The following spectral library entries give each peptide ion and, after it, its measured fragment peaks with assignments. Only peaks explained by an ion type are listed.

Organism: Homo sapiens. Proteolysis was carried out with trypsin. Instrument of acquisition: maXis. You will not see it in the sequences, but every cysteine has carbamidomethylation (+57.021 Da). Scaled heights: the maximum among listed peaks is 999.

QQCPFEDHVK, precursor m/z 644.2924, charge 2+
240.099[34] <b2-NH3>
257.126[38] <b2>
400.130[231] <b3-NH3>
417.154[166] <b3>
498.264[131] <y4>
512.705[206] <b8-H2O++>
627.309[375] <y5>
725.326[54] <int(PFEDHV)>
774.380[158] <y6>
790.327[32] <b6>
871.441[999] <y7>
887.342[41] <b7-H2O>
1013.451[193] <y8-H2O>
1031.457[437] <y8>
1123.464[166] <b9-H2O>
1124.436[75] <b9-NH3>
1142.502[141] <y9-NH3>
Confidence: confident